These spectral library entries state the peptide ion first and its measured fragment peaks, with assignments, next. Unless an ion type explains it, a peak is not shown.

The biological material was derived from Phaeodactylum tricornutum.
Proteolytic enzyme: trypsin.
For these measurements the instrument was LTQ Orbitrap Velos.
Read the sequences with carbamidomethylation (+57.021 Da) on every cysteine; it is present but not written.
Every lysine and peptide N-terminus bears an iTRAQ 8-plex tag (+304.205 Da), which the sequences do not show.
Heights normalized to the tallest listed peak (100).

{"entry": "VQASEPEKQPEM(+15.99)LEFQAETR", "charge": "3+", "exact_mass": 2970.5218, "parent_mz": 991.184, "ms2": [[969.846,100,"precursor-CH4SO+++"],[404.277,41,"b1"],[803.453,41,"b9++"],[1366.627,26,"y11"],[819.450,24,"b5"],[1045.548,20,"b7"],[532.337,18,"b2"],[276.167,18,"y2"],[1077.043,13,"y15++"],[739.423,13,"b8++"],[305.210,12,"cleaved tag"],[1045.046,12,"y15-CH4SO++"],[1284.622,12,"y19++"],[1252.622,12,"y19-CH4SO++"],[603.374,11,"b3"],[751.373,11,"y6"],[916.501,8,"b6"],[175.119,8,"y1"],[690.410,6,"b4"],[376.281,6,"a1"],[1276.125,6,"y19-NH3++"],[993.512,6,"y8"],[880.417,5,"y7"],[684.321,5,"y11++ isotope"],[985.179,5,"precursor-H2O+++"],[683.817,4,"y11++"],[1111.086,4,"b14++"],[476.248,4,"y4"]]}
Confidence in the match: high

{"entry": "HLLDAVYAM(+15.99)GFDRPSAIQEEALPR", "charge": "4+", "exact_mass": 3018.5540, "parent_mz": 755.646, "ms2": [[427.754,100,"b5++"],[1034.003,57,"y18++"],[477.288,50,"b6++"],[392.235,50,"b4++"],[952.466,47,"y17++"],[843.435,42,"y15++"],[916.953,30,"y16++"],[1002.506,28,"y18-CH4SO++ isotope"],[278.180,27,"b2++"],[136.076,21,"imm(Y)"],[920.472,21,"y17-CH4SO++"],[1002.003,21,"y18-CH4SO++"],[442.269,19,"b1"],[1176.571,17,"y21++"],[854.503,17,"b5"],[558.820,16,"b7++"],[884.951,15,"y16-CH4SO++"],[221.638,15,"b1++"],[334.721,15,"b3++"],[714.376,14,"y6"],[1145.069,11,"b18-NH3++"],[1033.530,10,"b16++ isotope"],[594.338,10,"b8++"],[1119.055,10,"y20++"],[1083.545,9,"y19++"],[555.352,9,"b2"],[842.435,9,"y7"],[456.293,8,"y4"],[585.331,8,"y5"],[1233.111,8,"y22++"],[815.423,8,"y14++ isotope"],[1089.577,7,"b17++"],[1033.025,7,"b16++"],[783.463,7,"b4"],[814.928,6,"y14++"],[272.173,6,"y2"],[1116.632,6,"b7"],[412.717,5,"y7-H2O++"],[1144.580,5,"b18-H2O++"],[683.876,5,"y12++"],[1051.535,5,"y19-CH4SO++"],[769.408,4,"b18+++"],[1087.054,4,"y20-CH4SO++"],[689.671,4,"y18+++"],[751.393,4,"precursor-NH3++++"]]}
Confidence in the match: high

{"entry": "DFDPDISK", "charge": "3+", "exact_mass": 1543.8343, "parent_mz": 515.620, "ms2": [[538.347,100,"y2"],[894.412,87,"b5"],[682.332,71,"b3"],[432.259,32,"y5++"],[451.315,31,"y1"],[213.087,25,"int(DP)"],[651.431,15,"y3"],[269.678,12,"y2++"],[420.237,10,"b1"],[766.457,8,"y4"],[567.305,7,"b2"],[1007.493,6,"b6"],[326.219,6,"y3++"],[509.614,6,"precursor-H2O+++"],[305.209,4,"cleaved tag"],[863.507,3,"y5"],[423.253,3,"y5-H2O++"],[328.114,3,"int(DPD)"],[326.171,3,"int(PDI)"],[263.103,3,"int(FD)"],[201.124,2,"int(IS)"],[185.092,2,"int(DP-CO)"],[520.338,2,"y2-H2O"],[413.203,2,"int(PDIS)"],[226.162,1,"y1++"],[876.399,1,"b5-H2O"]]}
Confidence in the match: high

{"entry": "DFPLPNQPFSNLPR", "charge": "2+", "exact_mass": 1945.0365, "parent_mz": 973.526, "ms2": [[420.236,100,"b1"],[1169.605,44,"y10"],[1379.740,37,"y12"],[567.304,25,"b2"],[1526.809,25,"y13"],[340.161,20,"int(PNQ)"],[539.310,20,"a2"],[830.451,18,"y7"],[777.443,17,"b4"],[272.171,16,"y2"],[664.357,14,"b3"],[255.145,13,"y2-NH3"],[212.103,10,"int(PN)"],[175.119,9,"y1"],[559.290,8,"int(PFSNL)"],[446.205,7,"int(PFSN)"],[749.443,7,"a4"],[385.257,6,"y3"],[1282.691,6,"y11"],[958.502,5,"y8"],[482.273,5,"y4-NH3"],[217.134,5,"int(FP-CO)"],[245.128,5,"int(FP)"],[813.434,5,"y7-NH3"],[586.333,4,"y5"],[1152.593,4,"y10-NH3"],[1509.805,4,"y13-NH3"],[1072.546,4,"y9"],[1362.733,4,"y12-NH3"],[1116.601,3,"b7"],[499.298,3,"y4"],[332.160,3,"int(PFS)"],[733.394,3,"y6"],[941.487,3,"y8-NH3"]]}
Confidence in the match: high

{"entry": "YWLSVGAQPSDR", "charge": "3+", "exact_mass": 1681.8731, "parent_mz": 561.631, "ms2": [[730.348,100,"y7"],[468.273,78,"b1"],[654.352,65,"b2"],[474.231,64,"y4"],[175.119,61,"y1"],[916.449,43,"y9"],[836.456,37,"b4-H2O"],[159.092,30,"imm(W)"],[854.465,25,"b4"],[829.417,22,"y8"],[673.327,18,"y6"],[767.435,17,"b3"],[457.205,17,"y4-NH3"],[157.097,16,"int(VG)"],[159.112,15,"int(SV-CO)"],[626.361,15,"a2"],[602.290,15,"y5"],[136.076,12,"imm(Y)"],[101.071,11,"imm(Q)"],[440.277,10,"a1"],[187.107,9,"int(SV)"],[1010.563,9,"b6"],[585.264,9,"y5-NH3"],[129.066,7,"int(GA)"],[237.620,6,"y4++"]]}
Confidence in the match: high